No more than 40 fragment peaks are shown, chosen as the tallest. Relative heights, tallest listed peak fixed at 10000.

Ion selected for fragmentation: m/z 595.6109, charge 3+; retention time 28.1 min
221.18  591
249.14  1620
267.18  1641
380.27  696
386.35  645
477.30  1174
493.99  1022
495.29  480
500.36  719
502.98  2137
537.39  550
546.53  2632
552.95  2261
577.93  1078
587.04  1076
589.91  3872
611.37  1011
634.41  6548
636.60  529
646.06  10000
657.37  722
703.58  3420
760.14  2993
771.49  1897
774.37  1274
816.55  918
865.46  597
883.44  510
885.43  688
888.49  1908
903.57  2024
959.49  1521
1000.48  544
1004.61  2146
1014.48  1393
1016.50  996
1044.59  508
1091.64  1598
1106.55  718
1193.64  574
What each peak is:
- y4, 537.39
- y5, 634.41
- y6, 771.49
- y6(2+), 386.35
- y10, 1193.64
- y11(2+), 646.06
- y12(2+), 703.58
- y13(2+), 760.14
- b2, 267.18
- b3, 380.27
- b4, 495.29
- b9, 1014.48
- b2-H2O, 249.14
- b4-H2O, 477.30
- y14(3+) or y9-H2O(2+), 552.95
- parent-H2O(3+), 589.91
Putative IDs:
- EHIDPAFGM[+15.9949]HPYQAR - 85%
- EHIDP[+15.9949]AFGMHPYQAR - 10%
PTMs: oxidation on M9; Molecular formula: C79H113N23O23S; Calculated monoisotopic mass: 1783.8100 Da; Intensity explained: 59%; Backbone bonds with an ion: 7 of 14; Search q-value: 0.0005; Measured neutral mass: 1783.811 Da; Order not shown by the fragments: E1-H2, A6-M9, Y12-R15

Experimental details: The sample: run type: fraction series; organism: Candidatus Nanohaloarchaeum antarcticus with Halorubrum lacusprofundi (enrichment co-culture); material: cells (whole cell protein extract); extract: SDS-PAGE gel slice, in-gel trypsin digest; fraction: gel slice 52-95 kDa. Digestion of the proteins employed trypsin. Instrument of acquisition: Orbitrap Fusion Lumos. Fragment m/z values are accurate only to about 0.5.